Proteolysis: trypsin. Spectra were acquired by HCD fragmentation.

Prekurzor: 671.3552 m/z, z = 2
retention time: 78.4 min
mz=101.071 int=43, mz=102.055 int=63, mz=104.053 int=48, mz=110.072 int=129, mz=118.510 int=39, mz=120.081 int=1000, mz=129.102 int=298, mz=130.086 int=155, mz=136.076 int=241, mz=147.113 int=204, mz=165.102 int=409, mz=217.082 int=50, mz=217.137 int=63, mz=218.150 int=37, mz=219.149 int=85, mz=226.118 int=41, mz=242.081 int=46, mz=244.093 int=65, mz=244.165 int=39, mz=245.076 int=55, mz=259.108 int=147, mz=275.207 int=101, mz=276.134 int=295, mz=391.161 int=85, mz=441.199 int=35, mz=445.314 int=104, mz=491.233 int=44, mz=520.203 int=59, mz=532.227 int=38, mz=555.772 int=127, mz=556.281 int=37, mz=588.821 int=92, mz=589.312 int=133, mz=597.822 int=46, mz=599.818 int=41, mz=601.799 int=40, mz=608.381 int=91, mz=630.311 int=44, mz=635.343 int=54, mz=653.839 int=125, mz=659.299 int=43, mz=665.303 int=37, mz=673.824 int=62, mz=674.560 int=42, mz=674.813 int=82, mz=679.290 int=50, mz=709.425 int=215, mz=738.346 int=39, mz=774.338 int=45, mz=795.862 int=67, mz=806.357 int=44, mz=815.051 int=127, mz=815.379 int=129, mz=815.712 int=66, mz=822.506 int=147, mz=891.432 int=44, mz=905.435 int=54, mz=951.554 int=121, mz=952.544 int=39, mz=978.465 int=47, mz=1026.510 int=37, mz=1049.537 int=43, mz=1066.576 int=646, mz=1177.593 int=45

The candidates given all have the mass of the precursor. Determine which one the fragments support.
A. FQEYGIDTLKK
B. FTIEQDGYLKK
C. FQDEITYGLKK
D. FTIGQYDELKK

Candidate C: FQDEITYGLKK. Matched b and y ions by option: 6 for A, 4 for B, 12 for C and 3 for D.

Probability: 0.99
Fragment ions: y1 (147.113), y2 (275.207), y4 (445.314), y5 (608.381), y6 (709.425), y7 (822.506), y8 (951.554), y9 (1066.576), y10^2 (597.822), b2 (276.134), b3 (391.161), b4 (520.203), y1-18 (129.102), y1-17 (130.086), y10-18^2 (588.821), y10-17^2 (589.312), b2-17 (259.108), b10-18 (1177.593), DE-28 internal (217.082), QD internal (244.093), DE internal (245.076), immonium Q (101.071), immonium E (102.055), immonium F (120.081), immonium Y (136.076)